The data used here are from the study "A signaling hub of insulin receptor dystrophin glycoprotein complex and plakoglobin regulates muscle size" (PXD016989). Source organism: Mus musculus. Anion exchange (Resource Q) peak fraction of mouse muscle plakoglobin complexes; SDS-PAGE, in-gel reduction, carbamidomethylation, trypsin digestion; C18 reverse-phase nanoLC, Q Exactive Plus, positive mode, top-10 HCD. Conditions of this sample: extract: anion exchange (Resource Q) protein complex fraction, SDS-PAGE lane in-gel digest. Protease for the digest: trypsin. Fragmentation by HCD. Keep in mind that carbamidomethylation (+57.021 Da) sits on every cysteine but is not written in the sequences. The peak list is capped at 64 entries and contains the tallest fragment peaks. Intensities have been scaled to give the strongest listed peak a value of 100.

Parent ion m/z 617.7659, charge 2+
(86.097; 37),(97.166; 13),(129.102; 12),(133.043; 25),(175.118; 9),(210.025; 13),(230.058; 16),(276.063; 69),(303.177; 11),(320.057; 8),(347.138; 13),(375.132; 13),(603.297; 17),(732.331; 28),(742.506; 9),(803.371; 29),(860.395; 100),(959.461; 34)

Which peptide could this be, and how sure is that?
1) CDVGAENWQR: very strong, 99%

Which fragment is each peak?
y7 at 860.395 | b2 at 276.063 | y8 at 959.461 | y6 at 803.371 | y5 at 732.331 | a1 at 133.043 | y4 at 603.297 | b3 at 375.132 | a3 at 347.138 | y2 at 303.177 | y1 at 175.118

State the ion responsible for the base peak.
The ion at m/z 860.395 is y7, corresponding to the last 7 residues (GAENWQR), charge 1+.

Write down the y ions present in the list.
y1, y2, y4, y5, y6, y7 and y8.

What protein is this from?
Myomesin-1 (Myom1, Q62234), residues 656 to 665.